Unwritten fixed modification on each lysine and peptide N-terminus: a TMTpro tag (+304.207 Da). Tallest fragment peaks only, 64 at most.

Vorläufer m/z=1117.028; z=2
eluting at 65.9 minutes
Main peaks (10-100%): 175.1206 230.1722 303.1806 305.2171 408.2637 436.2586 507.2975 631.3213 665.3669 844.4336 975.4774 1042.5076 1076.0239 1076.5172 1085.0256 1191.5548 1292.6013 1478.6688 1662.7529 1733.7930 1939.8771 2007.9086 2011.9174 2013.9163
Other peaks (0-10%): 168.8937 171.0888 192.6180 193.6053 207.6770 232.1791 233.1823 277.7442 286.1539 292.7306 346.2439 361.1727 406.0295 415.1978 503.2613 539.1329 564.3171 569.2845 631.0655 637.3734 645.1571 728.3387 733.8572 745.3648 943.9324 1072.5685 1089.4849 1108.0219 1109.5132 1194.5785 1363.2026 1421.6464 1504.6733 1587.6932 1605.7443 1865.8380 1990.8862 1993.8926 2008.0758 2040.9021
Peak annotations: {"precursor-CH4SO^2": 1085.03, "b1": 436.26, "y17-CH4SO": 1733.79, "y16-CH4SO": 1662.75, "y2": 303.18, "y1": 175.12, "b2": 507.30, "a1": 408.26, "intact tag": 305.22, "y8": 844.43, "y6": 631.32, "y11": 1191.55, "b4": 665.37, "y9": 975.48, "y12": 1292.60, "y13": 1421.65, "y7-NH3": 728.34, "b9-CH4SO": 1194.58, "y2-NH3": 286.15, "y4": 503.26, "b3": 564.32, "precursor-H2O^2": 1108.02, "y3-NH3": 415.20, "y7": 745.36, "y14-CH4SO": 1504.67, "b17-H2O": 2040.90, "a4": 637.37}
Top hit: MAGTM[+15.9949]ETSEMVNGAAEQR (prob. 99%)
PTMs: oxidation on M5 | Molecular formula: C82[13C]7H150N24[15N]2O34S3 | Theoretical neutral mass: 2232.0145 Da | Backbone bonds with an ion: 14 of 17 | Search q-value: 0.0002 | Protein's organism: Mus musculus | Observed mass: 2232.041 Da

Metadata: The biological material was derived from Mus musculus. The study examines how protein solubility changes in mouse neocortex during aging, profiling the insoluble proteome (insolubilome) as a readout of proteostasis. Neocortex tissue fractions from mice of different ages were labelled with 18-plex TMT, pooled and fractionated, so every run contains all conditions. Experimental condition: run type: fraction series; material: neocortex; fraction: basic pH fraction 42. Digest: trypsin. For these measurements the instrument was Orbitrap Exploris 480 and fragmentation was done by HCD.